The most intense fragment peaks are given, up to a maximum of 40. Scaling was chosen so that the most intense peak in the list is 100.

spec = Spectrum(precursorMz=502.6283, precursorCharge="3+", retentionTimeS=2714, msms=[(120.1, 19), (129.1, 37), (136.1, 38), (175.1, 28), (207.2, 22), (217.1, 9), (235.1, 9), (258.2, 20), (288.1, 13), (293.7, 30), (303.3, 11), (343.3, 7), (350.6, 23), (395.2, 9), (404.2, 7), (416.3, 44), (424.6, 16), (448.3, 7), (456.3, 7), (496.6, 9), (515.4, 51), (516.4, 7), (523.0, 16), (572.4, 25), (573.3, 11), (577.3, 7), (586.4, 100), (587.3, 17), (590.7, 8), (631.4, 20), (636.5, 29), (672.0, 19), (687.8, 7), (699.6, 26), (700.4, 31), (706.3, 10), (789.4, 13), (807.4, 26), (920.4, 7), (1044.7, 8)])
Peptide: YAKVDETLAVIKR
Confidence: near certain
Modifications: none
Calculated mass: 1504.8613 Da
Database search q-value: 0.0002
Order not shown by the fragments: none
Interpreted peaks: 175.1 = y1 +R, 303.3 = y2 +K, 416.3 = y3 +I, 515.4 = y4 +V, 258.2 = y4++, 586.4 = y5 +A, 293.7 = y5++, 699.6 = y6 +L, 350.6 = y6++, 1044.7 = y9 +DET, 523.0 = y9++, 572.4 = y10++ +V, 636.5 = y11++ +K, 424.6 = y11+++, 672.0 = y12++ +A, 448.3 = y12+++, 235.1 = b2 +YA, 577.3 = b5 +KVD, 706.3 = b6 +E, 807.4 = b7 +T, 404.2 = b7++, 920.4 = b8 +L, 456.3 = y8-H2O++, 217.1 = b2-H2O, 789.4 = b7-H2O, 395.2 = b7-H2O++, 207.2 = a2, 136.1 = immonium Y, 516.4 = y4 M+1, 587.3 = y5 M+1

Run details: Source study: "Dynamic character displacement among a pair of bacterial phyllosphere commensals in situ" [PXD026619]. The study's record names Rhizobium sp. Leaf68 and Sphingomonas sp. Leaf257. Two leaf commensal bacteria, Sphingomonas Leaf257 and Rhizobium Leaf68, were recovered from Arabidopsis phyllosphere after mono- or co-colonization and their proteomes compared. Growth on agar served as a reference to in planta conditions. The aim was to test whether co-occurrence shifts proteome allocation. Digestion enzyme: trypsin. Note that the data were acquired on Orbitrap Fusion with HCD fragmentation. Fragment tolerance: 0.5 m/z.